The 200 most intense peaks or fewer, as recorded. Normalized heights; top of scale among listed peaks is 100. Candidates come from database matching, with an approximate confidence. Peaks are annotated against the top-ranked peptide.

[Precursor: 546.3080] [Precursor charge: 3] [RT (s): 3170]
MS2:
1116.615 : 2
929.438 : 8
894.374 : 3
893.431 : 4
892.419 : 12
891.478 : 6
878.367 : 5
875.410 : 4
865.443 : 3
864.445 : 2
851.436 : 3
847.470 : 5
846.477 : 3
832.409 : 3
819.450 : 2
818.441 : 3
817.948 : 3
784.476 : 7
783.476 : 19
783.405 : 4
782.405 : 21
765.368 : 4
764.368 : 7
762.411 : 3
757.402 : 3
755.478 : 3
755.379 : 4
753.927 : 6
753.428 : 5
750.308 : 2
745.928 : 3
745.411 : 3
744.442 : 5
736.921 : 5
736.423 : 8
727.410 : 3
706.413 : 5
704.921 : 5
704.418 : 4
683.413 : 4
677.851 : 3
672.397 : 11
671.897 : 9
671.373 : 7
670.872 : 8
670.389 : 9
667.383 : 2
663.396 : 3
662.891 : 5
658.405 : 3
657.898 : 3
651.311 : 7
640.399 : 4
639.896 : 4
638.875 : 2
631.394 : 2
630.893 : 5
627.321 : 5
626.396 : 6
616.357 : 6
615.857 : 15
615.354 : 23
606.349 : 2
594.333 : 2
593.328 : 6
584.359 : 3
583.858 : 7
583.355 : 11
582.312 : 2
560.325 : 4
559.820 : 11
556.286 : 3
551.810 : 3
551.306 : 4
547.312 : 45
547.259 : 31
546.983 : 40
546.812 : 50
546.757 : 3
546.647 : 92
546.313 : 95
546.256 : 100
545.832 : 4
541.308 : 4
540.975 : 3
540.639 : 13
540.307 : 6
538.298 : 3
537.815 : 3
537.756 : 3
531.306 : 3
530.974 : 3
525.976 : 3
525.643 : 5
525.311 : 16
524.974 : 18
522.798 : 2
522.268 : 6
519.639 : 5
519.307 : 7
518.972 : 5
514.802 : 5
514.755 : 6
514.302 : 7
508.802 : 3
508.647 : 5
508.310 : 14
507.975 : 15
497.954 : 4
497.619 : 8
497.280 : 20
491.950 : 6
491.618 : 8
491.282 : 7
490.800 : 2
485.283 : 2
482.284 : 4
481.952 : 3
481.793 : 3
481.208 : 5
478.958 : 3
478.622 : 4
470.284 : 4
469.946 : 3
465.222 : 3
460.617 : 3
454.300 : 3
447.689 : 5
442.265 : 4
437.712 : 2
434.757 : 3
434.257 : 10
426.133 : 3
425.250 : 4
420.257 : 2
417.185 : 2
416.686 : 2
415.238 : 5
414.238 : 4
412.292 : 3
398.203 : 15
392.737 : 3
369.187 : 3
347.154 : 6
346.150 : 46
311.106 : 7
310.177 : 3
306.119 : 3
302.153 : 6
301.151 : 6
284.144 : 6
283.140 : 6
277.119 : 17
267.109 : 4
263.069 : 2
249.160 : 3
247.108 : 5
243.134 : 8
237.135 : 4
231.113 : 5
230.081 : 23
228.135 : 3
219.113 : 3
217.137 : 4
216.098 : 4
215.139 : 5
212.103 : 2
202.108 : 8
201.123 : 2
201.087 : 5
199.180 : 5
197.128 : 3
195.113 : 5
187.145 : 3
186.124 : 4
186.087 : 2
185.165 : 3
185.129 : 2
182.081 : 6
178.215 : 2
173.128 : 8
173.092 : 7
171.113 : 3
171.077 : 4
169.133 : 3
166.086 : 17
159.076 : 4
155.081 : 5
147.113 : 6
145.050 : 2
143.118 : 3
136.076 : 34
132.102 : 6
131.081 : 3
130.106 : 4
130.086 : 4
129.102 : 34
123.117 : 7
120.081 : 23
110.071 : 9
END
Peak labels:
* 120.08 = immonium F
* 166.09 = y1
* 199.18 = a2
* 277.12 = y2-18
* 392.74 = b7^2+
* 522.80 = b9^2+
* 524.97 = parent-64^3+
* 525.31 = parent-64^3+ isotope
* 525.64 = parent-64^3+ 2nd isotope
* 525.98 = parent-64^3+ 3rd isotope
* 540.31 = parent-18^3+
* 551.31 = b10^2+
* 551.81 = b10^2+ isotope
* 593.33 = y5
* 594.33 = y5 isotope
* 606.35 = b11-18^2+
* 615.35 = b11^2+
* 615.86 = b11^2+ isotope
* 616.36 = b11^2+ 2nd isotope
* 626.40 = b5
* 662.89 = b12-18^2+
* 663.40 = b12-18^2+ isotope
* 671.90 = b12^2+
* 672.40 = b12^2+ isotope
* 683.41 = b6
* 706.41 = y6
* 727.41 = b13-18^2+
* 736.42 = b13^2+
* 736.92 = b13^2+ isotope
* 762.41 = y13^2+
Call: IIRDKGTM[Oxidation]LGKIEF
Confidence: 99%
Modified residues: oxidation on M8; Monoisotopic mass: 1635.9018 Da; Share of listed intensity explained: 15%; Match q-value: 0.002; Protein: Carbamoyl-phosphate synthase [ammonia], mitochondrial (CPS1, P31327); Species: Homo sapiens; Precursor neutral mass: 1635.902 Da
Probably mixed in: YM[Oxidation]DAVVHEI (2+, m/z 546.76): y1 132.10, b2 311.11, y3 398.20, b3 426.13, y7 782.41, y8 929.44

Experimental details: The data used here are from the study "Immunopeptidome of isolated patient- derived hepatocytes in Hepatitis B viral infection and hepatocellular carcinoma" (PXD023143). The specimen is from Homo sapiens. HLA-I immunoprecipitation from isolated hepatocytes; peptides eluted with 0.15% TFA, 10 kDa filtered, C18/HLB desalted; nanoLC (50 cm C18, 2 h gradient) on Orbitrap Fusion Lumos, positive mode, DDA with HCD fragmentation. Recorded for this sample: extract: HLA-I bound peptides (immunoprecipitation). Peptides analyzed as is, no protease digest. Acquisition: HCD on Orbitrap Fusion Lumos.